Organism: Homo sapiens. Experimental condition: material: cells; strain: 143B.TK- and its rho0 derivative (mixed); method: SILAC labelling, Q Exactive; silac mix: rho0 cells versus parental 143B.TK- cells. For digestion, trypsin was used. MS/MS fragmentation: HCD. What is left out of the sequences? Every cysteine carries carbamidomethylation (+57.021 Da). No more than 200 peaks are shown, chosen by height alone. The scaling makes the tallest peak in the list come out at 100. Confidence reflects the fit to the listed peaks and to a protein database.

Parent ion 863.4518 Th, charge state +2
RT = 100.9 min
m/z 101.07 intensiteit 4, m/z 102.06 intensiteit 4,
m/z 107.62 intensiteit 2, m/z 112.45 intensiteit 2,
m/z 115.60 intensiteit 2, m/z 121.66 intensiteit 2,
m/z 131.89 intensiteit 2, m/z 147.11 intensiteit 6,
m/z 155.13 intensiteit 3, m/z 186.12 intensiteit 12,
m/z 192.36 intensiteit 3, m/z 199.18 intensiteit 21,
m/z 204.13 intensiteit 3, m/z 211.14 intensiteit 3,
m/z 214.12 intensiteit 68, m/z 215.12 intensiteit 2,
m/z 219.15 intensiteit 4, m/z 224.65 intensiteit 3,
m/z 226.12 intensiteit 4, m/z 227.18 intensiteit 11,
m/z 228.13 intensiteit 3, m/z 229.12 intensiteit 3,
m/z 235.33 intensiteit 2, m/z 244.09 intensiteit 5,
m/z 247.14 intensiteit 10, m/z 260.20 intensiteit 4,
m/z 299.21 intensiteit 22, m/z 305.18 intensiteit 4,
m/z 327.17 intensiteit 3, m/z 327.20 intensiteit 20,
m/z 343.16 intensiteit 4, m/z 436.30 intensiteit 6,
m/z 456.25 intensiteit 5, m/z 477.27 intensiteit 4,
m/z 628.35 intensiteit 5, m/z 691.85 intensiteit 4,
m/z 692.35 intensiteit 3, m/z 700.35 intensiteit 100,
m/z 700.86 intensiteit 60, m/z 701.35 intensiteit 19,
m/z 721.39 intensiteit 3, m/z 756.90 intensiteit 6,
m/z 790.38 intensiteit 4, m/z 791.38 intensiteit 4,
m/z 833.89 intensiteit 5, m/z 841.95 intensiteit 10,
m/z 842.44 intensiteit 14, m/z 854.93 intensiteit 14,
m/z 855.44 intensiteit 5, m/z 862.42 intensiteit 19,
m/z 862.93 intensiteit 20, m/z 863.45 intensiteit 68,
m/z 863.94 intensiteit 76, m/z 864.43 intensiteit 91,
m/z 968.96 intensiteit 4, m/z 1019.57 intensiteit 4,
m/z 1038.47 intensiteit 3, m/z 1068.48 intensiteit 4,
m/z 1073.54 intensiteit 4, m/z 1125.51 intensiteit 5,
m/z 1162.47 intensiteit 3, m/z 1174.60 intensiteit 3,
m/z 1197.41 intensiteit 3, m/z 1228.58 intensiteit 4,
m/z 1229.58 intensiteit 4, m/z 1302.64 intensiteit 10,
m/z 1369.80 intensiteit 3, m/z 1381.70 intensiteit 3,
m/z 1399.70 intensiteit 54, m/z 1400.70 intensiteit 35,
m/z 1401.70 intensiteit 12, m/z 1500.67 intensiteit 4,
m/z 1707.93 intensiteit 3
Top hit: [Carbamyl]-GLIPAGTQHSMIATTGK
Assignment confidence: confident, 99%
Modified residues: carbamylation on the N-terminus; Formula: C73H124N22O24S; Bond coverage: 10 of 16; Protein: Protein PRRC2C (PRRC2C, Q9Y520); Residues: 2638-2654; Protein's organism: Homo sapiens
Explained peaks: 147.11 (y1), 204.13 (y2), 305.18 (y3), 477.27 (y5), 721.39 (y7), 1073.54 (y10), 1174.60 (y11), 1302.64 (y13), 1399.70 (y14), 700.35 (y14²⁺), 756.90 (y15²⁺), 214.12 (b2), 327.20 (b3), 1381.70 (y14-H2O), 691.85 (y14-NH3²⁺), 186.12 (a2), 299.21 (a3), 854.93 (precursor-NH3²⁺), 863.45 (precursor²⁺), 199.18 (int LI-CO), 211.14 (int IP), 226.12 (int PAG), 227.18 (int LI), 327.17 (int PAGT), 101.07 (Q immonium), 215.12 (b2 13C), 692.35 (y14-NH3²⁺ 13C), 700.86 (y14²⁺ 13C), 701.35 (y14²⁺ 13C2), 855.44 (precursor-NH3²⁺ 13C), 1400.70 (y14 13C), 1401.70 (y14 13C2)